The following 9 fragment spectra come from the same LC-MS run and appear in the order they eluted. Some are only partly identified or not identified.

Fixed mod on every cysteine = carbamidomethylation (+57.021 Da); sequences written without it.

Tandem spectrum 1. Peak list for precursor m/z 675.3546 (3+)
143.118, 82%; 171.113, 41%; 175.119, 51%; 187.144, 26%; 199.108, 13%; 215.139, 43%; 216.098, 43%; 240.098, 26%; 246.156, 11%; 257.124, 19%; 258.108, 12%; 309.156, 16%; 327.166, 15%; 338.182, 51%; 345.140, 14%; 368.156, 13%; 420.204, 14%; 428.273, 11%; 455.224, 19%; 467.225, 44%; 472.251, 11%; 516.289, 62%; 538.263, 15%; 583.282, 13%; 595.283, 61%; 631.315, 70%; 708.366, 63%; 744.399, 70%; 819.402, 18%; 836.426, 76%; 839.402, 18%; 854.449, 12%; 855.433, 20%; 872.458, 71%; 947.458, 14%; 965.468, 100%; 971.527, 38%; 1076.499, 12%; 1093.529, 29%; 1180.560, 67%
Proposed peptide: ITPTQQQQQVQLDAQAAR - 90%
Mods: none
Molecular formula: C84H142N28O30
Mass error: -1.3 ppm
Species: Dicentrarchus labrax
Residues the ladder does not order: I1-T2, P3-Q9, A14-A16
Matched peaks: 175.119 (y1), 246.156 (y2), 516.289 (y5), 631.315 (y6), 744.399 (y7), 872.458 (y8), 971.527 (y9), 215.139 (b2), 854.449 (y8-H2O), 855.433 (y8-NH3), 187.144 (a2), 309.156 (PTQ-H2O internal), 327.166 (PTQ internal), 455.224 (PTQQ internal), 583.282 (PTQQQ internal)

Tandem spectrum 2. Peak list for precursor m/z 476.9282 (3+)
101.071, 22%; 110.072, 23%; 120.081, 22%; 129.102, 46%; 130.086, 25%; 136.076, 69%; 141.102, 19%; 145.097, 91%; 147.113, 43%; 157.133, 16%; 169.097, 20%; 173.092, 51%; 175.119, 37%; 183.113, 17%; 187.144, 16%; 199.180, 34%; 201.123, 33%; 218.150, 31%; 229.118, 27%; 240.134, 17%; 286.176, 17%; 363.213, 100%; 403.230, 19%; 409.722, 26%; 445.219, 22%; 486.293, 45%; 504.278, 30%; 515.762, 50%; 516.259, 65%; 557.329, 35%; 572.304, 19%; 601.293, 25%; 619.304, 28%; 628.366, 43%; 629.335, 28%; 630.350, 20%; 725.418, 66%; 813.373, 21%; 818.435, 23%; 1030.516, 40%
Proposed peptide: TAILPDSRLDEAK - 99%
Mods: none
Molecular formula: C61H105N17O22
Mass error: +0.5 ppm
Species: Dicentrarchus labrax
Residues the ladder does not order: T1-A2, P5-D6, S7-E11
Matched peaks: 147.113 (y1), 218.150 (y2), 818.435 (y7), 409.722 (y7^2+), 1030.516 (y9), 515.762 (y9^2+), 572.304 (y10^2+), 173.092 (b2), 286.176 (b3), 129.102 (y1-H2O), 130.086 (y1-NH3), 201.123 (y2-NH3), 145.097 (a2), 516.259 (y9^2+ isotope)
Probable second peptide in the scan: IDPAAPLEK/2 at m/z 477.27, with 229.118 (b2), 486.293 (y4), 557.329 (y5), 628.366 (y6), 725.418 (y7)

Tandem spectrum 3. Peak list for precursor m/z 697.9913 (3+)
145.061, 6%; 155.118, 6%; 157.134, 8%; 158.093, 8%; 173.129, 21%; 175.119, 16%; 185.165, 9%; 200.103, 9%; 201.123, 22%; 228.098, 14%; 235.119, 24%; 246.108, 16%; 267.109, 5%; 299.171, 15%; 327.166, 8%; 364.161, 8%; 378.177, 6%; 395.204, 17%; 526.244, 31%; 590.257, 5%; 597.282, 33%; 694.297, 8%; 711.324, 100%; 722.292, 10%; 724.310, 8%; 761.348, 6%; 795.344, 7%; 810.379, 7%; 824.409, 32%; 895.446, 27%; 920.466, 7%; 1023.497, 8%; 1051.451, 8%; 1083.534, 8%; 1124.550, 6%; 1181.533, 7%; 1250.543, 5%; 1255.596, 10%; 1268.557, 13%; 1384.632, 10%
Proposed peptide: SGTVEPHEMTQAINAMGYR - 99%
Mods: none
Molecular formula: C87H138N26O30S2
Mass error: +0.3 ppm
Species: Dicentrarchus labrax
Residues the ladder does not order: S1-G2, V4-P6, G17-Y18
Matched peaks: 175.119 (y1), 395.204 (y3), 526.244 (y4), 597.282 (y5), 711.324 (y6), 824.409 (y7), 895.446 (y8), 1023.497 (y9), 1124.550 (y10), 1255.596 (y11), 1384.632 (y12), 761.348 (y13^2+), 145.061 (b2), 246.108 (b3), 1268.557 (b12), 158.093 (y1-NH3), 378.177 (y3-NH3), 694.297 (y6-NH3), 228.098 (b3-H2O), 327.166 (b4-H2O), 1051.451 (b10-H2O), 590.257 (b11-H2O^2+), 1250.543 (b12-H2O), 173.129 (TV-CO internal), 200.103 (QA internal), 201.123 (TV internal), 235.119 (PH internal), 267.109 (HE internal), 299.171 (AIN internal), 364.161 (EPH internal), 724.310 (PHEMTQ internal)

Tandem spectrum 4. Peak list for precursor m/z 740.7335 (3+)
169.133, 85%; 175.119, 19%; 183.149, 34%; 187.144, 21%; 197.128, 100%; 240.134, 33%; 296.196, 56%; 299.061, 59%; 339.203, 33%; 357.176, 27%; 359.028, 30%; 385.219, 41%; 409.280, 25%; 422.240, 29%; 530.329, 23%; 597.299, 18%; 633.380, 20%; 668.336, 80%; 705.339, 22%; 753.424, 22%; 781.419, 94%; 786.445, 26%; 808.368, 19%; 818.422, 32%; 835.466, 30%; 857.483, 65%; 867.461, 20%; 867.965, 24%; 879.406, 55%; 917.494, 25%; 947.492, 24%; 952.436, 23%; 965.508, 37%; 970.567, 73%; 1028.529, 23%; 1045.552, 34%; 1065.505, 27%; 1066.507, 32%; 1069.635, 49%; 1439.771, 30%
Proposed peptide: RLDPDAIPSPIQVIEDDKAK - 45% or RIDPDAIPSPIQVIEDDKAK - 45%
Leucine and isoleucine cannot be told apart here.
Matched peaks (best match): 705.339 (y6), 818.422 (y7), 917.494 (y8), 1045.552 (y9), 1439.771 (y13), 385.219 (b3), 597.299 (b5), 668.336 (b6), 781.419 (b7), 965.508 (b9), 1028.529 (y9-NH3), 947.492 (b9-H2O), 753.424 (a7), 339.203 (PIQ internal)

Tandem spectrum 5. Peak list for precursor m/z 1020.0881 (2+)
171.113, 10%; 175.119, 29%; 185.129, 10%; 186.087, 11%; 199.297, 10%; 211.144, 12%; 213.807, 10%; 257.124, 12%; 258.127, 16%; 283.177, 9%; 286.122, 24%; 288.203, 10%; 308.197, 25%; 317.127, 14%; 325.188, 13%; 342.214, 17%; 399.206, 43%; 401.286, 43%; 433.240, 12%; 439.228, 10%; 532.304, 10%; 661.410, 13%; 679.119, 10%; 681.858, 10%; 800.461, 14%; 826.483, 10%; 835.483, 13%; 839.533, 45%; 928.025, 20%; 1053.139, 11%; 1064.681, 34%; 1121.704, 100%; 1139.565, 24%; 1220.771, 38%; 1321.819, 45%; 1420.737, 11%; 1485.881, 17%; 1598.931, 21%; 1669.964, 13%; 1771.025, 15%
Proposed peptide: ALGGAAGGYTVGPKPLIDLLR - 99%
Mods: none
Molecular formula: C93H155N25O26
Mass error: +2.0 ppm
Species: Dicentrarchus labrax
Residues the ladder does not order: A1-L2, G3-A5, G7-Y9, P13-K14, P15-D18
Matched peaks: 175.119 (y1), 288.203 (y2), 401.286 (y3), 839.533 (y7), 1064.681 (y9), 1121.704 (y10), 1220.771 (y11), 1321.819 (y12), 661.410 (y12^2+), 1598.931 (y15), 1669.964 (y16), 835.483 (y16^2+), 928.025 (y19^2+), 185.129 (b2), 826.483 (y16-H2O^2+), 171.113 (LG internal), 186.087 (GGA internal), 211.144 (PL internal), 257.124 (GGAA internal), 283.177 (GPK internal)

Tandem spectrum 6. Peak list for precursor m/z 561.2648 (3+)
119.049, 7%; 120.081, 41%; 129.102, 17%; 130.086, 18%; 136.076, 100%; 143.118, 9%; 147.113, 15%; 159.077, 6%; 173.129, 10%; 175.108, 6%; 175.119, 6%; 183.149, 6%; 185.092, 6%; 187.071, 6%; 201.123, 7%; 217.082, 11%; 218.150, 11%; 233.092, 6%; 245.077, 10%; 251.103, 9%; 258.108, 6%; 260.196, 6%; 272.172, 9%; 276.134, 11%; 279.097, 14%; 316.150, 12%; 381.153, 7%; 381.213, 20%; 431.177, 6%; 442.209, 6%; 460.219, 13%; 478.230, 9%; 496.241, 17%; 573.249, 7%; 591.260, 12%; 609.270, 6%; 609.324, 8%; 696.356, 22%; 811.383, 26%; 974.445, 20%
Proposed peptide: TTGFAMVYDSLDYAK - 99%
Mods: none
Molecular formula: C76H112N16O25S
Mass error: +1.2 ppm
Species: Dicentrarchus labrax
Residues the ladder does not order: T1-A5
Matched peaks: 147.113 (y1), 218.150 (y2), 381.213 (y3), 496.241 (y4), 609.324 (y5), 696.356 (y6), 811.383 (y7), 974.445 (y8), 478.230 (b5), 609.270 (b6), 129.102 (y1-H2O), 130.086 (y1-NH3), 201.123 (y2-NH3), 185.092 (b2-H2O), 460.219 (b5-H2O), 591.260 (b6-H2O), 175.108 (a2), 159.077 (TG internal), 251.103 (YD-CO internal), 276.134 (GFA internal), 279.097 (YD internal), 316.150 (DSL internal), 431.177 (DSLD internal), 120.081 (immonium F), 136.076 (immonium Y)

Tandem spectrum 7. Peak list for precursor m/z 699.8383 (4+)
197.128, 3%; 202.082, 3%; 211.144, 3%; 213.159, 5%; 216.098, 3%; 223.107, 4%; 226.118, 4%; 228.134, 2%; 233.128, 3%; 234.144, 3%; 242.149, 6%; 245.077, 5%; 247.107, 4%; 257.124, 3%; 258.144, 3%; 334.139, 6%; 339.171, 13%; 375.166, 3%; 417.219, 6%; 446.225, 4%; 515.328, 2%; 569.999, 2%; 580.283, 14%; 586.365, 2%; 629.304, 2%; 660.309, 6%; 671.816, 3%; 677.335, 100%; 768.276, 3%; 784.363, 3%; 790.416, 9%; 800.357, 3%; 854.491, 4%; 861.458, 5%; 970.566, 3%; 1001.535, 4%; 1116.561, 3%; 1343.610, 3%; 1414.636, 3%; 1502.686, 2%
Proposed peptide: VAANSGFDVLCHALESYTALPYNQR - 90%
Mods: only the fixed ones
Molecular formula: C123H186N34O39S
Mass error: -3.4 ppm
Species: Dicentrarchus labrax
Residues the ladder does not order: V1-A3, N4-A13, L14-T18, N23-R25
Matched peaks: 417.219 (y3), 580.283 (y4), 677.335 (y5), 339.171 (y5^2+), 790.416 (y6), 861.458 (y7), 242.149 (b3), 671.816 (b13^2+), 660.309 (y5-NH3), 629.304 (b7-H2O), 784.363 (b15-NH3^2+), 202.082 (NS internal), 211.144 (LP internal), 213.159 (VL internal), 257.124 (AAN internal), 375.166 (PYN internal)

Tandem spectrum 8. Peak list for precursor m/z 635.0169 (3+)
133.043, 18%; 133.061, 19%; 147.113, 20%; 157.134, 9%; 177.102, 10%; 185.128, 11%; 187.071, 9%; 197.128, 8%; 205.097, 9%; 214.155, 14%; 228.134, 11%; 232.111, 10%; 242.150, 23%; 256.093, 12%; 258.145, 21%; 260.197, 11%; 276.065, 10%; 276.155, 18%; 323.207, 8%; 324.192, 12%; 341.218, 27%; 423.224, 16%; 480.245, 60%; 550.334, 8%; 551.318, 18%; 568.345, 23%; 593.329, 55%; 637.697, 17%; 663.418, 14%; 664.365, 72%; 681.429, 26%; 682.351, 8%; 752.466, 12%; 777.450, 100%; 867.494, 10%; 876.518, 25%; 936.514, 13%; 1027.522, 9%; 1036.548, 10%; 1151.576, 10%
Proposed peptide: QLVLGGLADCVLALGFEK - 99%
Mods: only the fixed ones
Molecular formula: C86H143N21O25S
Mass error: +0.2 ppm
Species: Dicentrarchus labrax
Residues the ladder does not order: Q1-L2, L4-G6
Matched peaks: 147.113 (y1), 276.155 (y2), 423.224 (y3), 480.245 (y4), 593.329 (y5), 664.365 (y6), 777.450 (y7), 876.518 (y8), 1036.548 (y9), 1151.576 (y10), 242.150 (b2), 341.218 (b3), 568.345 (b6), 681.429 (b7), 752.466 (b8), 867.494 (b9), 1027.522 (b10), 258.145 (y2-H2O), 232.111 (y4-NH3^2+), 323.207 (b3-H2O), 324.192 (b3-NH3), 550.334 (b6-H2O), 551.318 (b6-NH3), 663.418 (b7-H2O), 214.155 (a2), 157.134 (LA-CO internal), 177.102 (GF-CO internal), 185.128 (LA internal), 187.071 (AD internal), 205.097 (GF internal), 228.134 (LGG internal), 276.065 (DC internal), 133.043 (immonium C(cam))

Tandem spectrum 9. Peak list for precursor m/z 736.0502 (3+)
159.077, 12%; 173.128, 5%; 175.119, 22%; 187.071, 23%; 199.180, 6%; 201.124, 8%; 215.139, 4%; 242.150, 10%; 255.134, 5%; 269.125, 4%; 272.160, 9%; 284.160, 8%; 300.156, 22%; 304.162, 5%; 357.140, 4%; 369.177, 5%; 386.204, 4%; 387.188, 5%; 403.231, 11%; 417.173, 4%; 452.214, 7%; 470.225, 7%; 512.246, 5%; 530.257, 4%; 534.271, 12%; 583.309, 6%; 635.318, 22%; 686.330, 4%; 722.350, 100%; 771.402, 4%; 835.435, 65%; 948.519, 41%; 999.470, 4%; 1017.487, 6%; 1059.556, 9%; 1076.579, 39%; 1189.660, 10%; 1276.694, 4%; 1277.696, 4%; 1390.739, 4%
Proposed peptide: DAISTLTNNSLQLISTMVER - 99%
Mods: none
Molecular formula: C92H160N26O34S
Mass error: -1.1 ppm
Species: Dicentrarchus labrax
Residues the ladder does not order: D1-A2, T5-N8
Matched peaks: 175.119 (y1), 304.162 (y2), 403.231 (y3), 534.271 (y4), 635.318 (y5), 722.350 (y6), 835.435 (y7), 948.519 (y8), 1076.579 (y9), 1189.660 (y10), 1276.694 (y11), 1390.739 (y12), 187.071 (b2), 300.156 (b3), 387.188 (b4), 1017.487 (b10), 386.204 (y3-NH3), 1059.556 (y9-NH3), 369.177 (b4-H2O), 470.225 (b5-H2O), 583.309 (b6-H2O), 999.470 (b10-H2O), 159.077 (a2), 272.160 (a3), 173.128 (IS-CO internal), 201.124 (IS internal), 215.139 (TL internal), 242.150 (LQ internal), 417.173 (TNNS internal), 1277.696 (y11 isotope)

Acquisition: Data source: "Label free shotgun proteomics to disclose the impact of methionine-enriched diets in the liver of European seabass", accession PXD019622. The sample under study is from Dicentrarchus labrax. The sample: material: liver; time: 85 days of feeding. Proteolysis: trypsin. Measurements were performed with Q Exactive as the instrument.